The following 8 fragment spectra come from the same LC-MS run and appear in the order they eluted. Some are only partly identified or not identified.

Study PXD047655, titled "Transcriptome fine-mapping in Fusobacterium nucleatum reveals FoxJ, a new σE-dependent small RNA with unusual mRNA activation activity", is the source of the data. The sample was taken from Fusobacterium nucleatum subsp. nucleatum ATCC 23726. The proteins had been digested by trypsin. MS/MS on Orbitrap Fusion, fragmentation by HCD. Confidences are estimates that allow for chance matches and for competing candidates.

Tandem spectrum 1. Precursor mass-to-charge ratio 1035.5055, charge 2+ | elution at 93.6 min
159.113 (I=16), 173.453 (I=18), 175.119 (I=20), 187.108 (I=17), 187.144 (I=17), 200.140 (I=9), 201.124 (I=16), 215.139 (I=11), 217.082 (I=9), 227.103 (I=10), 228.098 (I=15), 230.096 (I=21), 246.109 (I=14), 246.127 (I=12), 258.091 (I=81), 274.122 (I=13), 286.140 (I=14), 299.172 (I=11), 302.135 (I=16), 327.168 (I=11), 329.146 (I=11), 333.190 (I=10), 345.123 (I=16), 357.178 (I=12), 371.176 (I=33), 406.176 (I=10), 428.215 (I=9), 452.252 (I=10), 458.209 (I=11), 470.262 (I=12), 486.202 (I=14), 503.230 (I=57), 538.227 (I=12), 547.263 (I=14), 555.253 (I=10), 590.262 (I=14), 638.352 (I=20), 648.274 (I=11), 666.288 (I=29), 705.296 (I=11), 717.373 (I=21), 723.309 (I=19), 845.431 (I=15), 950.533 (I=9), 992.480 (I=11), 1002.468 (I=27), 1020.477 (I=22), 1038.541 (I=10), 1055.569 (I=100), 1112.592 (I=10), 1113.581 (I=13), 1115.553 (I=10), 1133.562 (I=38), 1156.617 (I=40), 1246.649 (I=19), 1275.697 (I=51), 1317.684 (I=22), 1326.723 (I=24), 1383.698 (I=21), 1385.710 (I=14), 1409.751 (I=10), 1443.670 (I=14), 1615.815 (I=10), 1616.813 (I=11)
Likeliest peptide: EAEAHQGPSIIIAYSPC[+57.0215]IN (confident, 99%)
Modifications: carbamidomethylation on C17; Elemental formula: C90H140N24O30S; Calculated mass: 2068.9888 Da; Mass error: +3.7 ppm; Intensity explained: 33%; Measured neutral mass: 2068.996 Da
Annotation: 302.135 -> a_3; 345.123 -> internal SPC[+57.0215]; 371.176 -> internal PC[+57.0215]I; 406.176 -> y_3; 458.209 -> internal SPC[+57.0215]I; 486.202 -> y_4-NH3; 503.230 -> y_4; 538.227 -> b_5; 590.262 -> y_5; 648.274 -> b_6-H2O; 666.288 -> b_6; 705.296 -> b_7-H2O; 723.309 -> b_7; 992.480 -> a_10; 1002.468 -> b_10-H2O; 1020.477 -> b_10; 1115.553 -> b_11-H2O; 1133.562 -> b_11; 1246.649 -> b_12; 1317.684 -> b_13

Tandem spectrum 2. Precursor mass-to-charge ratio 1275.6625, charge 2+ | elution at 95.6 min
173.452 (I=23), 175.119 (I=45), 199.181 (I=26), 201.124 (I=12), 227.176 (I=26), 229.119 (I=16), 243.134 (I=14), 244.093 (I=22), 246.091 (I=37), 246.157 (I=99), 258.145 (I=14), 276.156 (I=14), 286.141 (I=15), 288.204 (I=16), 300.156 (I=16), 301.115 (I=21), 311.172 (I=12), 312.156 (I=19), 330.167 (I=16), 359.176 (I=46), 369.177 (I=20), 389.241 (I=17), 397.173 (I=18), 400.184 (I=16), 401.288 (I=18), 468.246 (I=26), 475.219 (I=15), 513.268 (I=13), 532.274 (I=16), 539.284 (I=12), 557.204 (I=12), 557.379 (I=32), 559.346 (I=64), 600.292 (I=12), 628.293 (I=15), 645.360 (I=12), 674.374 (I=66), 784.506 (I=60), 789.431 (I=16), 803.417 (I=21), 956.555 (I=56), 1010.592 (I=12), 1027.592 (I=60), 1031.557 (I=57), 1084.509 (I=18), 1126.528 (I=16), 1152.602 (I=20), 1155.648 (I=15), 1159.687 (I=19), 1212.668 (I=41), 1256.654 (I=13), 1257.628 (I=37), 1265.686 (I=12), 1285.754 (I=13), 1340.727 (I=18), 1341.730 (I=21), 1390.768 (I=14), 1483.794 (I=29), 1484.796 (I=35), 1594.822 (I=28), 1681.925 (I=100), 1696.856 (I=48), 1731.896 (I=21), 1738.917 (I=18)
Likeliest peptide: unknown
Measured neutral mass: 2549.310 Da

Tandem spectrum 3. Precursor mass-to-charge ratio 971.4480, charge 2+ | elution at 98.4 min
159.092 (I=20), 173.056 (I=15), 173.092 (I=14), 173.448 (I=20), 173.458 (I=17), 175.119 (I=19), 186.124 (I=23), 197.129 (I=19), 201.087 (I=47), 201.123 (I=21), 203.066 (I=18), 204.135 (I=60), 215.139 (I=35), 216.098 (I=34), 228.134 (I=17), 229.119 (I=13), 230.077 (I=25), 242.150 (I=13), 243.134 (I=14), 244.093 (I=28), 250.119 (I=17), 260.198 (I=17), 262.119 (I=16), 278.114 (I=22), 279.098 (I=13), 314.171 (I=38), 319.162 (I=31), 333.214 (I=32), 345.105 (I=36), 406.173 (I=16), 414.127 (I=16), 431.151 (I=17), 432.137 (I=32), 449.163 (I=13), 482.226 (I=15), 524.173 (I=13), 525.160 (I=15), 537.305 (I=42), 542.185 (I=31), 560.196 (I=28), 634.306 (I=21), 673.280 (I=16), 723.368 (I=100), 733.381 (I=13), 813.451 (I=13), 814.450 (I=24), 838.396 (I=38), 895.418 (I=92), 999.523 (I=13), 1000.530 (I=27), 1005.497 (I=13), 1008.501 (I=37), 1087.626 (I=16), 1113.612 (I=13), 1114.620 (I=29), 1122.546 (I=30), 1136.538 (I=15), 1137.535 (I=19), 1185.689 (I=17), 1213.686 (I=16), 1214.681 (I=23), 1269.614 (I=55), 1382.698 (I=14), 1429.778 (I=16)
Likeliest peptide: DGGDSQIFNLGN[+0.9840]GEGFSVK (confident, 99%)
Modifications: deamidation on N12; Elemental formula: C83H124N22O32; Calculated mass: 1940.8752 Da; Mass error: +3.2 ppm; Intensity explained: 42%; Measured neutral mass: 1940.881 Da
Annotation: 173.056 -> b_2; 230.077 -> b_3; 244.093 -> internal GEG; 333.214 -> y_3; 345.105 -> b_4; 414.127 -> b_5-H2O; 432.137 -> b_5; 537.305 -> y_5; 542.185 -> b_6-H2O; 560.196 -> b_6; 673.280 -> b_7; 723.368 -> y_7; 838.396 -> y_8; 895.418 -> y_9; 1008.501 -> y_10; 1122.546 -> y_11; 1269.614 -> y_12; 1382.698 -> y_13

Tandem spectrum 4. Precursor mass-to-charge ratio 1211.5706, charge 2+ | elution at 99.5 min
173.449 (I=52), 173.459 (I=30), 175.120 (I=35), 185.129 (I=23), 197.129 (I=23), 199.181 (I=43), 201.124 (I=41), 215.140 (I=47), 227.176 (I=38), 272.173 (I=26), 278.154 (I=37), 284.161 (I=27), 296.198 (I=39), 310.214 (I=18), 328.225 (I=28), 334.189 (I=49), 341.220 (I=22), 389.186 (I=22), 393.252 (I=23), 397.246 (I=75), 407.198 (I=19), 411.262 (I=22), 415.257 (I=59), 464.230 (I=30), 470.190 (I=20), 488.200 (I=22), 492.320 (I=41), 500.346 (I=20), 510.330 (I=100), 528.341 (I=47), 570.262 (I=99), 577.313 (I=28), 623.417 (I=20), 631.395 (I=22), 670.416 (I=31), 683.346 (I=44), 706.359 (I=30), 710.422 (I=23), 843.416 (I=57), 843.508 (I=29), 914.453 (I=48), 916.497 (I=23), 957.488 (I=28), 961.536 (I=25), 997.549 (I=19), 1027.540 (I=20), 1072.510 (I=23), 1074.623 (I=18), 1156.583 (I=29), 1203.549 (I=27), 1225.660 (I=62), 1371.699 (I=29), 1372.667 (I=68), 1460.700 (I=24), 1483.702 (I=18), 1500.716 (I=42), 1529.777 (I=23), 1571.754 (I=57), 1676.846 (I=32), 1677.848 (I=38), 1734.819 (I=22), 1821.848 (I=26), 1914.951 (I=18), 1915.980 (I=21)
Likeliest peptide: LN[+0.9840]GDSLSYAQSEELAHEISMAR (fairly confident, 85%)
Modifications: deamidation on N2; Elemental formula: C101H160N28O39S; Calculated mass: 2421.1118 Da; Mass error: +6.1 ppm; Intensity explained: 27%; Measured neutral mass: 2421.127 Da
Annotation: 175.120 -> y_1; 201.124 -> a_2; 464.230 -> y_4; 470.190 -> b_5-H2O; 488.200 -> b_5; 577.313 -> y_5; 706.359 -> y_6; 843.416 -> y_7; 914.453 -> y_8; 1027.540 -> y_9; 1156.583 -> y_10; 1372.667 -> y_12; 1483.702 -> y_13-NH3; 1500.716 -> y_13; 1571.754 -> y_14; 1734.819 -> y_15; 1821.848 -> y_16

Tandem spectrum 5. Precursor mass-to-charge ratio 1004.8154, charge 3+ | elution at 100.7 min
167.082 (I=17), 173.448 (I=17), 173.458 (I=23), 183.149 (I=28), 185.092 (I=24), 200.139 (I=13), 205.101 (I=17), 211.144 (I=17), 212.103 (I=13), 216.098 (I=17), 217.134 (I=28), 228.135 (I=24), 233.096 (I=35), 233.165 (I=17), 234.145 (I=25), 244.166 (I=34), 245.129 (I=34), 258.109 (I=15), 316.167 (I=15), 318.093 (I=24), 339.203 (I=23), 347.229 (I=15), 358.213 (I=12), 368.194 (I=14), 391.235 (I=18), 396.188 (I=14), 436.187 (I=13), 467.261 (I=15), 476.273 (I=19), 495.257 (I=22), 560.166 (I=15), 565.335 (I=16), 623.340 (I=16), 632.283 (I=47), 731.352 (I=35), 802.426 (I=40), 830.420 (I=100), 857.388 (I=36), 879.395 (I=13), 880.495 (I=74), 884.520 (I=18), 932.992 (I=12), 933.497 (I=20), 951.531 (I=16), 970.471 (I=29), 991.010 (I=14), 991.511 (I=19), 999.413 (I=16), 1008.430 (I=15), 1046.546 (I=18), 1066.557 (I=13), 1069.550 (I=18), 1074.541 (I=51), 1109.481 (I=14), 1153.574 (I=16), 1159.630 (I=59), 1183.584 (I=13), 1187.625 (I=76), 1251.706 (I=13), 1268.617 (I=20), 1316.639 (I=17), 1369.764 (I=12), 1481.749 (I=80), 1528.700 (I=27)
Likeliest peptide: RMGATDVVPFLPIQEM[+15.9949]TTEEC[+57.0215]NEISK as its M+1 isotope (fairly confident, 90%)
Modifications: oxidation on M16 and carbamidomethylation on C21; Elemental formula: C127H207N33O45S3; Calculated mass: 3010.4086 Da; Intensity explained: 35%; Measured neutral mass: 3011.424 Da (M+1 peak)
Annotation: 234.145 -> y_2; 339.203 -> internal PIQ; 347.229 -> y_3; 358.213 -> internal PFL; 476.273 -> y_4; 632.283 -> b_6; 731.352 -> b_7; 802.426 -> a_8; 830.420 -> b_8; 879.395 -> y_7; 1008.430 -> y_8; 1046.546 -> a_10; 1074.541 -> b_10; 1109.481 -> y_9; 1159.630 -> a_11; 1187.625 -> b_11

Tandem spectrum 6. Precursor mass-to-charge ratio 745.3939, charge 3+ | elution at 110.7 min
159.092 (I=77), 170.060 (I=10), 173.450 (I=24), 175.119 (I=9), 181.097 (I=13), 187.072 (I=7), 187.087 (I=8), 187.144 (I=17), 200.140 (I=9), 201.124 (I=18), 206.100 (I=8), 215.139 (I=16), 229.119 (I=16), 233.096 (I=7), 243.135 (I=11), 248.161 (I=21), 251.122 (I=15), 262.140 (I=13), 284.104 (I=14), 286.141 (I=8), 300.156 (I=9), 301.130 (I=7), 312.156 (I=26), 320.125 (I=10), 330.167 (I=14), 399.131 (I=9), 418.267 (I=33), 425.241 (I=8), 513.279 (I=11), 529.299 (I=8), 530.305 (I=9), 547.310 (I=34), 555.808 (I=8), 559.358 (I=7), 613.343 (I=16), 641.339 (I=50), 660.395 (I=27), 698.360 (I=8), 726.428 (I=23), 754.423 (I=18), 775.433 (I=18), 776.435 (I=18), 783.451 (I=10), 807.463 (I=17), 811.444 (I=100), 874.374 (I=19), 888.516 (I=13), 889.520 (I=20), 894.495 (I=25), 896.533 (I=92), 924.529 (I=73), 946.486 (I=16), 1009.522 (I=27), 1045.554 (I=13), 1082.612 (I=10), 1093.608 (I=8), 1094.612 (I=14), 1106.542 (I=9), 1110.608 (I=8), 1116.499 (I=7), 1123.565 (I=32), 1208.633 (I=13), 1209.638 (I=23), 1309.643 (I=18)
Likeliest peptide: LRENQIGIWNDSFIEGLTK as its M+1 isotope (confident, 99%)
Modifications: none; Elemental formula: C100H157N27O31; Calculated mass: 2232.1539 Da; Intensity explained: 67%; Measured neutral mass: 2233.160 Da (M+1 peak)
Annotation: 159.092 -> imm(W); 187.072 -> internal EG; 187.144 -> internal LT-CO; 201.124 -> y_4-NH3²⁺; 215.139 -> internal LT; 243.135 -> internal IE; 248.161 -> y_2; 300.156 -> internal IEG; 301.130 -> internal WN; 418.267 -> y_4; 513.279 -> b_4; 529.299 -> y_5-H2O; 530.305 -> y_5-H2O iso1; 547.310 -> y_5; 555.808 -> b_9²⁺; 613.343 -> a_5; 641.339 -> b_5; 660.395 -> y_6; 726.428 -> a_6; 754.423 -> b_6; 783.451 -> a_7; 807.463 -> y_7; 811.444 -> b_7; 894.495 -> y_8; 896.533 -> a_8; 924.529 -> b_8; 1009.522 -> y_9; 1082.612 -> a_9; 1106.542 -> y_10-NH3; 1110.608 -> b_9; 1123.565 -> y_10; 1309.643 -> y_11

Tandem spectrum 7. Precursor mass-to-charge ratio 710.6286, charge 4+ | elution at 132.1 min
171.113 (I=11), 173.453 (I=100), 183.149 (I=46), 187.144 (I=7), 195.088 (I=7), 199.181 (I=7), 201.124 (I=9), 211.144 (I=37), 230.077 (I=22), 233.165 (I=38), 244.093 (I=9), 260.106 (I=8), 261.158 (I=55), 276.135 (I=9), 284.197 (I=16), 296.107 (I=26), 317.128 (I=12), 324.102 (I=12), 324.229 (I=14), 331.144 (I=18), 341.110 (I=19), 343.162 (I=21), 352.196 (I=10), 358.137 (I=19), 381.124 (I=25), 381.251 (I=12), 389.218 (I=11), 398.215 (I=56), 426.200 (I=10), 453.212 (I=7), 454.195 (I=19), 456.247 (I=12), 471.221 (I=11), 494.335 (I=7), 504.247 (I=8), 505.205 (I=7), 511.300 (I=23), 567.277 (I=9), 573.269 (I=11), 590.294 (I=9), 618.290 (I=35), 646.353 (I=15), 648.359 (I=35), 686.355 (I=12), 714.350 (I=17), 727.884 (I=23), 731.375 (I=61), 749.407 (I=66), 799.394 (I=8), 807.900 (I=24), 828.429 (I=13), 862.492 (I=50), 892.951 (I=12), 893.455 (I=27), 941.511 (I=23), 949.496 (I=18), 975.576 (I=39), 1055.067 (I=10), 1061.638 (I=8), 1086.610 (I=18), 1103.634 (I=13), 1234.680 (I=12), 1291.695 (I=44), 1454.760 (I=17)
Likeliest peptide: LFQN[+0.9840]NIPILGLC[+57.0215]YGMQLITHLHGGK as its M+1 isotope (leaning, 75%) / LFQNN[+0.9840]IPILGLC[+57.0215]YGMQLITHLHGGK as its M+1 isotope (doubtful, 10%)
Measured neutral mass: 2838.485 Da (M+1 peak)
Annotation (first sequence): 171.113 -> internal LG; 183.149 -> internal IP-CO; 195.088 -> internal HG; 211.144 -> internal IP; 230.077 -> internal N[+0.9840]N; 233.165 -> a_2; 244.093 -> internal QN[+0.9840]; 260.106 -> internal MQ; 261.158 -> b_2; 276.135 -> internal FQ; 284.197 -> internal ILG; 296.107 -> internal C[+57.0215]Y-CO; 317.128 -> internal GMQ; 324.102 -> internal C[+57.0215]Y; 324.229 -> internal IPI; 331.144 -> internal GLC[+57.0215]; 343.162 -> internal N[+0.9840]NI; 352.196 -> internal ITH; 358.137 -> internal QN[+0.9840]N; 381.124 -> internal C[+57.0215]YG; 381.251 -> internal PILG; 389.218 -> b_3; 398.215 -> y_4; 471.221 -> internal QN[+0.9840]NI; 494.335 -> internal PILGL; 504.247 -> b_4; 505.205 -> internal FQN[+0.9840]N; 511.300 -> y_5; 590.294 -> a_5; 618.290 -> b_5; 646.353 -> y_12²⁺; 648.359 -> y_6; 714.350 -> b_6-NH3; 727.884 -> y_13²⁺; 731.375 -> b_6; 749.407 -> y_7; 799.394 -> y_14-NH3²⁺; 807.900 -> y_14²⁺; 828.429 -> b_7; 862.492 -> y_8; 892.951 -> y_16²⁺; 893.455 -> y_16²⁺ iso1; 941.511 -> b_8; 949.496 -> y_17²⁺; 975.576 -> y_9; 1086.610 -> y_10-NH3; 1103.634 -> y_10; 1234.680 -> y_11; 1291.695 -> y_12; 1454.760 -> y_13

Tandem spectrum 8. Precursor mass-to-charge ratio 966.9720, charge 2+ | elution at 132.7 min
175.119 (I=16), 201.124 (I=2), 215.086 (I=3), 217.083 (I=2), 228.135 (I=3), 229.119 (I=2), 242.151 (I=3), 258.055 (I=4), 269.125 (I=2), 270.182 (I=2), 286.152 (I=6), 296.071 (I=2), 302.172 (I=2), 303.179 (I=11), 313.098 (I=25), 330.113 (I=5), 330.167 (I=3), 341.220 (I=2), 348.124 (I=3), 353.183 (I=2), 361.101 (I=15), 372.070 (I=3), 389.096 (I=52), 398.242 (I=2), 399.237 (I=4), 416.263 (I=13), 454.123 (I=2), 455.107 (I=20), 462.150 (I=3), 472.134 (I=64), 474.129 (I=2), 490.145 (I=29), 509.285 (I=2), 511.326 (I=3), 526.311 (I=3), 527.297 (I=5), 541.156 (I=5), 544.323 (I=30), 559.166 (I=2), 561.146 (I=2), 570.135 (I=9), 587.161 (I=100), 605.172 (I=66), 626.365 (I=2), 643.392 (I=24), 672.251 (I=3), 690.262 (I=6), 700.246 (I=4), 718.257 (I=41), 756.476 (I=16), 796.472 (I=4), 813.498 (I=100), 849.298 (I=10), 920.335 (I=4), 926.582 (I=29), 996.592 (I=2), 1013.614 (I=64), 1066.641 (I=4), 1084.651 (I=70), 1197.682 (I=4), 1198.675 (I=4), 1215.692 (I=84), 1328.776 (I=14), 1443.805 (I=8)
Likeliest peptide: C[+57.0215]N[-17.0265]MTDIMASIGLVQLQR (leaning, 70%)
Measured neutral mass: 1931.929 Da
Annotation: 175.119 -> y_1; 201.124 -> internal SI; 217.083 -> internal TD; 228.135 -> internal VQ; 229.119 -> internal DI; 242.151 -> internal QL; 258.055 -> b_2; 270.182 -> internal GLV; 286.152 -> y_2-NH3; 303.179 -> y_2; 330.113 -> internal N[-17.0265]MT; 330.167 -> internal TDI; 341.220 -> internal LVQ; 348.124 -> internal MTD; 361.101 -> a_3; 372.070 -> b_3-NH3; 389.096 -> b_3; 398.242 -> internal GLVQ; 399.237 -> y_3-NH3; 416.263 -> y_3; 462.150 -> a_4; 472.134 -> b_4-H2O; 490.145 -> b_4; 526.311 -> y_4-H2O; 527.297 -> y_4-NH3; 544.323 -> y_4; 587.161 -> b_5-H2O; 605.172 -> b_5; 626.365 -> y_5-NH3; 643.392 -> y_5; 690.262 -> a_6; 700.246 -> b_6-H2O; 718.257 -> b_6; 756.476 -> y_6; 796.472 -> y_7-NH3; 813.498 -> y_7; 849.298 -> b_7; 920.335 -> b_8; 926.582 -> y_8; 996.592 -> y_9-NH3; 1013.614 -> y_9; 1066.641 -> y_10-H2O; 1084.651 -> y_10; 1197.682 -> y_11-H2O; 1198.675 -> y_11-NH3; 1215.692 -> y_11; 1328.776 -> y_12; 1443.805 -> y_13